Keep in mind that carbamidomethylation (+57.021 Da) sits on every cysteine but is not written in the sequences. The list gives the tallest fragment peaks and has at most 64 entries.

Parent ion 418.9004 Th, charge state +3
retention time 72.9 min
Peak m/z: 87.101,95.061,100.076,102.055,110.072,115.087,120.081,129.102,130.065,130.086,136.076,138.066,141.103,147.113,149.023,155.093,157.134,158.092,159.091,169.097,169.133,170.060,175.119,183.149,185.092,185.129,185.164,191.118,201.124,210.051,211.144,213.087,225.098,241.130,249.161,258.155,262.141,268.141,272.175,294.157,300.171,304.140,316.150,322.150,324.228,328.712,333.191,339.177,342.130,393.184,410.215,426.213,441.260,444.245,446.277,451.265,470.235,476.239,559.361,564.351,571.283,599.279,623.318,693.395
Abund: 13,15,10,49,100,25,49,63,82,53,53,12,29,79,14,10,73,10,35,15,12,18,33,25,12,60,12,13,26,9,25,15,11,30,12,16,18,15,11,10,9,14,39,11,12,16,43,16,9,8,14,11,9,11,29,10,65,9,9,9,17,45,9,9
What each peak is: 147.11 y1+ +K; 333.19 y2+ +W; 446.28 y3+ +I; 559.36 y4+ +I; 328.71 y5++ +P; 258.16 b2+ +TR; 470.24 b4+ +PD; 599.28 b5+ +E; 129.10 y1-H2O+; 130.09 y1-NH3+; 241.13 b2-NH3+; 571.28 a5+; 324.23 PII internal; 342.13 PDE internal; 102.06 immonium E; 159.09 immonium W
Best match: TRPDEPIIWK, 99%
PTMs: none
Monoisotopic mass: 1253.6768 Da
Cleavages seen: 7 of 9
Source protein: Calpain catalytic domain-containing protein (clp-7, Q9N4B1)
Organism: Caenorhabditis elegans
Order taken from the database: T1-R2, P3-D4

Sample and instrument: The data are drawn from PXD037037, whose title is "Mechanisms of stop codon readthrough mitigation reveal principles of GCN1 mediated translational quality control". Species in the dataset: Caenorhabditis elegans and Homo sapiens. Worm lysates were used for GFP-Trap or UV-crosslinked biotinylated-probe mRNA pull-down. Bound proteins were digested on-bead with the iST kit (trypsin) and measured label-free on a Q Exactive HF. Enzymatic digestion was performed using trypsin. The instrument in this experiment was Q Exactive HF; ions were fragmented by HCD.